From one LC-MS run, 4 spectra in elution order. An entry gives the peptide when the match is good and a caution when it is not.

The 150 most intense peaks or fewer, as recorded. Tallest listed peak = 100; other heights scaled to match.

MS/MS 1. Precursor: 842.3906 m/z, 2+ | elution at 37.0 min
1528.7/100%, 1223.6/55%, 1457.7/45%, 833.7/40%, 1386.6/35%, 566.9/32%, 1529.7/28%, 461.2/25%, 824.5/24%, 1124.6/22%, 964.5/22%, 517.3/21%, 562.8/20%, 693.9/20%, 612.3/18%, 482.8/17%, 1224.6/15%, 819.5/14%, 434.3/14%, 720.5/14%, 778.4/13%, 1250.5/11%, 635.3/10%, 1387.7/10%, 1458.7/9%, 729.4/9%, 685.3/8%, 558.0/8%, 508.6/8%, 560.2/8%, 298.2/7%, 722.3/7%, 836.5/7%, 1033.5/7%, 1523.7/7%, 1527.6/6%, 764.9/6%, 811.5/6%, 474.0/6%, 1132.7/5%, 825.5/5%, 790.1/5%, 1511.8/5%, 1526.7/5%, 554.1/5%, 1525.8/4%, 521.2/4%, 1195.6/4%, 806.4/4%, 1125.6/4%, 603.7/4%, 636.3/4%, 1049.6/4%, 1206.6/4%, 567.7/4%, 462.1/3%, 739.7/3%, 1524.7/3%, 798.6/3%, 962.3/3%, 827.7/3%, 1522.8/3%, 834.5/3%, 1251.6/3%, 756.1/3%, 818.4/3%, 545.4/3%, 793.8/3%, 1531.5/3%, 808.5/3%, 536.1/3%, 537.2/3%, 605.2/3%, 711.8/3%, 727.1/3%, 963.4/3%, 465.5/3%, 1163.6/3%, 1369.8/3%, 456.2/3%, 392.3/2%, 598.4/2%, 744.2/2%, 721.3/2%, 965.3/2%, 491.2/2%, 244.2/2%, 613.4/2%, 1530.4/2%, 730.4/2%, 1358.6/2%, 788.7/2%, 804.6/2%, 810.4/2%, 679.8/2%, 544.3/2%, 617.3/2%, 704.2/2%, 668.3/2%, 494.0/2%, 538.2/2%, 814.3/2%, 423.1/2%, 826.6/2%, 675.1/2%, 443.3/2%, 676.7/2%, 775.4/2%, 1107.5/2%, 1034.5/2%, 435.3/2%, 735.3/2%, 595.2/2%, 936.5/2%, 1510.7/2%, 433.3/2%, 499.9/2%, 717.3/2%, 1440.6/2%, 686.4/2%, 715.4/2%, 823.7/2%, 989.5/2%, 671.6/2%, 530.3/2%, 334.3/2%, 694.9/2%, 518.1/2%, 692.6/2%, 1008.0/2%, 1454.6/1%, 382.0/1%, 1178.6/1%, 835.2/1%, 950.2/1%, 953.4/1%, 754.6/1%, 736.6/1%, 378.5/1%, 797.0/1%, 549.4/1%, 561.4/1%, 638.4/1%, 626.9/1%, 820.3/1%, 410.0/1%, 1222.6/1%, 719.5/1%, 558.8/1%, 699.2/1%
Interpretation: [+304.2071]-ESNSNQC[+57.0215]VYAAH
Assignment confidence: 0.99
Precursor error: +1.4 ppm
Peaks accounted for:
298.2  y3
461.2  y4
560.2  y5
720.5  y6
1250.5  y11
434.3  b1
521.2  b2
635.3  b3
722.3  b4
836.5  b5
964.5  b6
1124.6  b7
1223.6  b8
1386.6  b9
1457.7  b10
1528.7  b11
617.3  b3-H2O
818.4  b5-H2O
819.5  b5-NH3
1206.6  b8-NH3
1511.8  b11-NH3
808.5  a5
1195.6  a8
833.7  p-H2O²⁺
435.3  b1 13C
462.1  y4 13C
561.4  y5 13C
636.3  b3 13C
721.3  y6 13C
820.3  b5-NH3 13C
965.3  b6 13C
1125.6  b7 13C
1224.6  b8 13C
1251.6  y11 13C
1387.7  b9 13C
1458.7  b10 13C
1529.7  b11 13C

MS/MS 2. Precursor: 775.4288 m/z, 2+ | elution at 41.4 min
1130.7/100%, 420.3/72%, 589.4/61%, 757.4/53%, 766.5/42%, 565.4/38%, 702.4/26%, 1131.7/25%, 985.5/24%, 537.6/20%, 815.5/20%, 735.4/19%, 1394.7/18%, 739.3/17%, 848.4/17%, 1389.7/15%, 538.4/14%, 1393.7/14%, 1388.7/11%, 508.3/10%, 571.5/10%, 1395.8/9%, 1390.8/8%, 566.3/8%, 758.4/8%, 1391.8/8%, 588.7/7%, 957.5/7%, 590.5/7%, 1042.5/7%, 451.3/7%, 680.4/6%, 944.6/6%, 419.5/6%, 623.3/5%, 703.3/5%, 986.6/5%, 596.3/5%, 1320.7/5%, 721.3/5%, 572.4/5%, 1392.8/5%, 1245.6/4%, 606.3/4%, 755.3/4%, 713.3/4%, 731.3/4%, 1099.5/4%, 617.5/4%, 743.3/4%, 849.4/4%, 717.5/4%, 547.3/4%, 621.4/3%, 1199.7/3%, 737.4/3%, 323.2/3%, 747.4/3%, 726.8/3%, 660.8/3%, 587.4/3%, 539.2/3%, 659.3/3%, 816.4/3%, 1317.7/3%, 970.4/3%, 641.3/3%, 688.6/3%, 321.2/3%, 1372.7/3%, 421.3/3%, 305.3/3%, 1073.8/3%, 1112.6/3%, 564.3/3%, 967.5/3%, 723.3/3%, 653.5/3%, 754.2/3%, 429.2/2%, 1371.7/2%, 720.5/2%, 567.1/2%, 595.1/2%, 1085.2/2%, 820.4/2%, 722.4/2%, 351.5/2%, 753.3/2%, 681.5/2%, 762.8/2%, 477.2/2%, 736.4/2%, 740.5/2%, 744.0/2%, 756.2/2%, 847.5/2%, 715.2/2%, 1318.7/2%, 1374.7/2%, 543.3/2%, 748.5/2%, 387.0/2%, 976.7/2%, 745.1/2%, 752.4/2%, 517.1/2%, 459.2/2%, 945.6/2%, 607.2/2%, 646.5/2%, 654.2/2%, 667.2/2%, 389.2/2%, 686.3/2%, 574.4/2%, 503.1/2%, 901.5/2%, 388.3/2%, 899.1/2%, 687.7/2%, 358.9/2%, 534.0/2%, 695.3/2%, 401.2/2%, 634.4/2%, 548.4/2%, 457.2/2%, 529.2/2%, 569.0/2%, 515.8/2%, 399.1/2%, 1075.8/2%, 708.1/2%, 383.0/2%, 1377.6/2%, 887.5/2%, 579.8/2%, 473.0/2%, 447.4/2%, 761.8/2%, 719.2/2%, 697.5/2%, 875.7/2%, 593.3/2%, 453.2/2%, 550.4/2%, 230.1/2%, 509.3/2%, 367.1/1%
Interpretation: [+304.2071]-N[+0.9840]GEELHGGK[+304.2071]
Assignment confidence: 0.98
Precursor error: +2.4 ppm
Organism: Rattus norvegicus
Peaks accounted for:
451.3  y1
508.3  y2
565.4  y3
702.4  y4
815.5  y5
944.6  y6
537.6  y7²⁺
1130.7  y8
420.3  b1
477.2  b2
606.3  b3
735.4  b4
848.4  b5
985.5  b6
1042.5  b7
1099.5  b8
1112.6  y8-H2O
589.4  b3-NH3
967.5  b6-H2O
957.5  a6
766.5  p-H2O²⁺
421.3  b1 13C
509.3  y2 13C
566.3  y3 13C
590.5  b3-NH3 13C
607.2  b3 13C
703.3  y4 13C
736.4  b4 13C
816.4  y5 13C
849.4  b5 13C
945.6  y6 13C
986.6  b6 13C
1131.7  y8 13C

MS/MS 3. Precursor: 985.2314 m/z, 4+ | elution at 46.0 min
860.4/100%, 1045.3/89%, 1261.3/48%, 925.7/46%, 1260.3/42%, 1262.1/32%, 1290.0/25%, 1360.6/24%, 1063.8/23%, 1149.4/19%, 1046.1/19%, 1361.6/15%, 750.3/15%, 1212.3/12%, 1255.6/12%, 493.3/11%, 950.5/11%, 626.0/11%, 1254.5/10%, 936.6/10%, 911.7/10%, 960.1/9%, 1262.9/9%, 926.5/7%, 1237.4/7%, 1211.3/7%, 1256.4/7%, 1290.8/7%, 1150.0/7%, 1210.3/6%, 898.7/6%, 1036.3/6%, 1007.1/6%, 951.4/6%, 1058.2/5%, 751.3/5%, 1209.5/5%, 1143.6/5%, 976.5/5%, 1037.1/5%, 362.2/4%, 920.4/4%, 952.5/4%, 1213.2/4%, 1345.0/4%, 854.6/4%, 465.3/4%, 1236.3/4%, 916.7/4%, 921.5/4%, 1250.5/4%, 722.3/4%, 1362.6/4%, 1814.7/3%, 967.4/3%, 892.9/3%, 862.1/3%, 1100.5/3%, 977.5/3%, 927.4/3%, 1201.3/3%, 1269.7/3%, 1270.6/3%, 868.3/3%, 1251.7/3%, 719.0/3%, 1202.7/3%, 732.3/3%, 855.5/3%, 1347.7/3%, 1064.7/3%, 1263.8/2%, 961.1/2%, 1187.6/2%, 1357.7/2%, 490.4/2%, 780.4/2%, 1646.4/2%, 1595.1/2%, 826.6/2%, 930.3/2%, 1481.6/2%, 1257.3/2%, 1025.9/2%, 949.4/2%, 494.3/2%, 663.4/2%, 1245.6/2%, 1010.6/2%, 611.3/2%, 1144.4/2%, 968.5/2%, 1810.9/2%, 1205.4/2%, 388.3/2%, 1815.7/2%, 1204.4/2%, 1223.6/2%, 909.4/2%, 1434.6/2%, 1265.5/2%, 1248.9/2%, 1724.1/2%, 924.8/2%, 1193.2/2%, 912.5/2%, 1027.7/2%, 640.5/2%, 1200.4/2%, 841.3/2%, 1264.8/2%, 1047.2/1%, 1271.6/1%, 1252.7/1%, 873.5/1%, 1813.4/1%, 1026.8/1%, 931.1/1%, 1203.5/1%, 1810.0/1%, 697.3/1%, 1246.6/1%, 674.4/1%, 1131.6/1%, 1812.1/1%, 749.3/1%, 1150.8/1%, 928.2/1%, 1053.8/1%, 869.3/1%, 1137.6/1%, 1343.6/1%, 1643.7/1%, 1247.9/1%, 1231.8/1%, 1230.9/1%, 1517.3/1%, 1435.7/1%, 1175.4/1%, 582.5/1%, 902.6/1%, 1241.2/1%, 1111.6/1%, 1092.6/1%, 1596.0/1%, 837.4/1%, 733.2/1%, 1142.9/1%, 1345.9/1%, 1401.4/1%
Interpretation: [+304.2071]-GMP[+15.9949]GSP[+15.9949]GGPGNDGK[+304.2071]P[+15.9949]GPP[+15.9949]GSQGESGRP[+15.9949]GP[+15.9949]PGPSGPR
Assignment confidence: 0.45
Not ruled out: [+304.2071]-GM[+15.9949]PGSP[+15.9949]GGPGNDGK[+304.2071]P[+15.9949]GPP[+15.9949]GSQGESGRP[+15.9949]GPP[+15.9949]GPSGPR, probability 0.25; other, probability 0.30
Peaks accounted for, taking the likeliest candidate:
780.4  y8
950.5  y10
1250.5  y13
626.0  y13²⁺
911.7  y19²⁺
960.1  y20²⁺
1045.3  y22²⁺
1261.3  y23²⁺
1290.0  y24²⁺
860.4  y24³⁺
936.6  y26³⁺
1063.8  y31³⁺
1149.4  y34³⁺
362.2  b1
493.3  b2
663.4  b4
750.3  b5
920.4  b7
1245.6  b11
1360.6  b12
925.7  b14²⁺
1255.6  b35³⁺
732.3  b5-H2O
465.3  a2
494.3  b2 13C
733.2  b5-H2O 13C
751.3  b5 13C
951.4  y10 13C
1246.6  b11 13C
1361.6  b12 13C

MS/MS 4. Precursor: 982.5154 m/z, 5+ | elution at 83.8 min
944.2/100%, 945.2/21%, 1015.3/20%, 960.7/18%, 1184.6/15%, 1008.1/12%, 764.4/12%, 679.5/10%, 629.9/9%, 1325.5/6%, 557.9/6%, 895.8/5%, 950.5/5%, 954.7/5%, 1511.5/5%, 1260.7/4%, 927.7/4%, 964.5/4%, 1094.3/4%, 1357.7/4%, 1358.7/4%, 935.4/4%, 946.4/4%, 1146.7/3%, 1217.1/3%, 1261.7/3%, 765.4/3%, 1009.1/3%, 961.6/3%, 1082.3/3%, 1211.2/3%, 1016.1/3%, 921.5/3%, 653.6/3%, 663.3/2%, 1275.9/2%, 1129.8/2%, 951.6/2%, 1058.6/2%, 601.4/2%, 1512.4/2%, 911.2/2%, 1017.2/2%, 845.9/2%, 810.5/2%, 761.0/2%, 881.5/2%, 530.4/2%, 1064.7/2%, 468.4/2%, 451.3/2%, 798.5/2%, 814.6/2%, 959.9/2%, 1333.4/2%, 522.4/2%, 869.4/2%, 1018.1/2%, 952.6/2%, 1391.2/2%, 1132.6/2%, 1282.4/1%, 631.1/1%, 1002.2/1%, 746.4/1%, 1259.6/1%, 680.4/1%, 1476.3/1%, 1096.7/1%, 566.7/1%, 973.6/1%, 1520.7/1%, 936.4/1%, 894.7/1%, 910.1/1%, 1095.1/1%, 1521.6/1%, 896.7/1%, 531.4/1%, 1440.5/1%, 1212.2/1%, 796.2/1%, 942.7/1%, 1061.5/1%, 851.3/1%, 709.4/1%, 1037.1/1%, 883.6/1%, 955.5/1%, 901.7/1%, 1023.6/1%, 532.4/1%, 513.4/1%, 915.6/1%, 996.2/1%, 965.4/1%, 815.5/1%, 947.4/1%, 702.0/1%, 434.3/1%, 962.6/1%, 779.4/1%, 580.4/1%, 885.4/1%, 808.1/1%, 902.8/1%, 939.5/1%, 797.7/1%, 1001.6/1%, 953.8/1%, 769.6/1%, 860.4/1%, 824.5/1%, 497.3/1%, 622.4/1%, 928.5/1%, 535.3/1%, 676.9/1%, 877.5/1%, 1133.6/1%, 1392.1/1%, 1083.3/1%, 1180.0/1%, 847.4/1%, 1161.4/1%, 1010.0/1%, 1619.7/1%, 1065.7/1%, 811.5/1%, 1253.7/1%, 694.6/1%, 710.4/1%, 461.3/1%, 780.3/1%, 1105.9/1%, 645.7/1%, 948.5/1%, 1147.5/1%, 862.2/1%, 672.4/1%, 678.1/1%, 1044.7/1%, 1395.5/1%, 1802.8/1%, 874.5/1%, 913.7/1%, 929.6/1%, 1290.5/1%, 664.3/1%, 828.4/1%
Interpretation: [+304.2071]-ETQTPVTAQPK[+304.2071]EDEEEEDDVAAPK[+304.2071]PPVEPEEEK[+304.2071] via the M+1 peak
Assignment confidence: 0.95
Organism: Rattus norvegicus
Peaks accounted for:
935.4  y5
944.2  y11²⁺
1015.3  y13²⁺
663.3  b3
764.4  b4
1082.3  b14²⁺
1275.9  b17²⁺
1511.5  b22²⁺
679.5  y9²⁺ or b10²⁺
1184.6  y23³⁺ or b24³⁺
664.3  b3 13C
765.4  b4 13C
936.4  y5 13C

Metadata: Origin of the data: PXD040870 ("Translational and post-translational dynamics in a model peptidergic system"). In terms of species, the sample is from Rattus norvegicus. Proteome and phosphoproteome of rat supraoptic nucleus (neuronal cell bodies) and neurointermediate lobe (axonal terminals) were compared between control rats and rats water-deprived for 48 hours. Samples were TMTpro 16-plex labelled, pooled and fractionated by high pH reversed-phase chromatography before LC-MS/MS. The sample: strain: Sprague Dawley; material: supraoptic nucleus (neuronal cell bodies); group: treatments mixed within TMT plex: control and 48 h water deprivation; fraction: 12. The protease here was trypsin. The instrument was Orbitrap Fusion Lumos, and the fragmentation method was CID. The fragment scans are low resolution (about ±0.5 m/z).